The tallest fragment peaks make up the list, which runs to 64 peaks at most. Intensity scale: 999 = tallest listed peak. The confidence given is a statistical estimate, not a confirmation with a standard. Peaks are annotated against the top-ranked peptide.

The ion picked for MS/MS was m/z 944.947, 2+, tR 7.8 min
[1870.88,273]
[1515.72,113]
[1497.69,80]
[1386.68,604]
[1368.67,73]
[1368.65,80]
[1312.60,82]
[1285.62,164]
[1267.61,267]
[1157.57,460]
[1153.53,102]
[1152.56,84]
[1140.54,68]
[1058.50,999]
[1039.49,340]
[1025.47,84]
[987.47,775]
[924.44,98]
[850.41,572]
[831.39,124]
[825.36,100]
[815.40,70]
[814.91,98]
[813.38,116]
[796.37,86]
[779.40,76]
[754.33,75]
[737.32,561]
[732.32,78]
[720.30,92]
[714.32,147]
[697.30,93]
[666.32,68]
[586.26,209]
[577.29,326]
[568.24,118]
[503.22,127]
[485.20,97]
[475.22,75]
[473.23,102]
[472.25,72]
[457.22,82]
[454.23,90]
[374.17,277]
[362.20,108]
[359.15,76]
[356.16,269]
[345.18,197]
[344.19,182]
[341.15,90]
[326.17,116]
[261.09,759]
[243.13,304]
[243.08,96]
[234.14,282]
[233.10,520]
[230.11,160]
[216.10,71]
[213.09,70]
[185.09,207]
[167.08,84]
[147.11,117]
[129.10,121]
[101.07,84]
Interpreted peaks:
147.11	y1
234.14	y2
362.20	y3
577.29	y5
737.32	y6
850.41	y7
987.47	y8
1058.50	y9
1157.57	y10
1285.62	y11
1386.68	y12
1515.72	y13
814.91	y14^2+
261.09	b2
374.17	b3
503.22	b4
732.32	b6
831.39	b7
1039.49	b9
1152.56	b10
1312.60	b11
129.10	y1-H2O
344.19	y3-H2O
345.18	y3-NH3
472.25	y4-H2O
473.23	y4-NH3
720.30	y6-NH3
1140.54	y10-NH3
1368.67	y12-H2O
243.08	b2-H2O
356.16	b3-H2O
485.20	b4-H2O
586.26	b5-H2O
714.32	b6-H2O
813.38	b7-H2O
233.10	a2
475.22	a4
216.10	internal-SQ
230.11	internal-TQ
243.13	internal-LE
341.15	internal-ETQ-H2O
359.15	internal-ETQ
101.07	Imm-Q
Sequence: EMLETQVAHLC[Carbamidomethyl]SQQSK [almost certain]
Mods: carbamidomethylation on C11; Theoretical neutral mass: 1887.8819 Da; Share of listed intensity explained: 82%; Cleavages seen: 13 of 15; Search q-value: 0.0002; Measured neutral mass: 1887.879 Da

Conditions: The proteins underwent trypsin digestion. The experiment used Orbitrap Fusion Lumos as its mass spectrometer.